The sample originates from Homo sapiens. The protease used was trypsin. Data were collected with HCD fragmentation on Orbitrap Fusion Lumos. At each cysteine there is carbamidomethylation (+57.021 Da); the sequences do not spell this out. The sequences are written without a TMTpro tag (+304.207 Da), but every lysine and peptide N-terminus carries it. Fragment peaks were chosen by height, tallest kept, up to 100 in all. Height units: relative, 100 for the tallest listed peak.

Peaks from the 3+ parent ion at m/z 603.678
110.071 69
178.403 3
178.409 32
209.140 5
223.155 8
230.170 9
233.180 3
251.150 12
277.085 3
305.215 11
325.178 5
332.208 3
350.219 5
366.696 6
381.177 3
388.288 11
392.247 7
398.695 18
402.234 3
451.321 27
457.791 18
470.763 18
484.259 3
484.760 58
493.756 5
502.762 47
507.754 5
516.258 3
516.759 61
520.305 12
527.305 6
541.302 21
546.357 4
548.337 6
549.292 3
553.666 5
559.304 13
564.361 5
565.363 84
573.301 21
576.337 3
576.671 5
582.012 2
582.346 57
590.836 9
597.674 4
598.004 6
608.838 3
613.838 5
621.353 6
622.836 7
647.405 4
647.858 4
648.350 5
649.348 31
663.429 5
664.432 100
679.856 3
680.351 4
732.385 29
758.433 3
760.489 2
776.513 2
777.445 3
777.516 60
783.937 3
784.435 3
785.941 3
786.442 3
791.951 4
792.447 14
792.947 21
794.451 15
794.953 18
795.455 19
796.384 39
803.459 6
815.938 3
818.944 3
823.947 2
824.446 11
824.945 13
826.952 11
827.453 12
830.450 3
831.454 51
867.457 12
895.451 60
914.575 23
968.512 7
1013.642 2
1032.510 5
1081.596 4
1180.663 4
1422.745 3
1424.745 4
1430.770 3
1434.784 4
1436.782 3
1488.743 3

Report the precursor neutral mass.
1808.012 Da, found by subtracting 1.00728 from the m/z and multiplying the difference by 3.

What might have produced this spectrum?
- SQEM(+15.99)VHLVNK | 99%

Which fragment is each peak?
mz,ion
664.432,y3
565.363,y2
110.071,immonium H
516.759,b6++
777.516,y4
895.451,b5
582.346,p-CH4SO+++
831.454,b5-CH4SO
796.384,b4
649.348,b3
732.385,b4-CH4SO
451.321,y1
914.575,y5
573.301,b7++
457.791,y5++
251.150,int HL
520.305,b2
867.457,a5
305.215,intact tag
223.155,int HL-CO
968.512,b6-CH4SO
622.836,b8++
392.247,b1
621.353,a3
548.337,y2-NH3
598.004,p-NH3+++
350.219,int VHL
1032.510,b6
507.754,b6-H2O++
647.405,y3-NH3
1180.663,b8-CH4SO
597.674,p-H2O+++
1081.596,b7-CH4SO
277.085,int EM(+15.99)
679.856,b9++
1013.642,y6
760.489,y4-NH3

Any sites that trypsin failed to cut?
None were missed.

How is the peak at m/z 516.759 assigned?
Identity of m/z 516.759: b6++ - the first 6 residues (SQEMVH), charge 2+.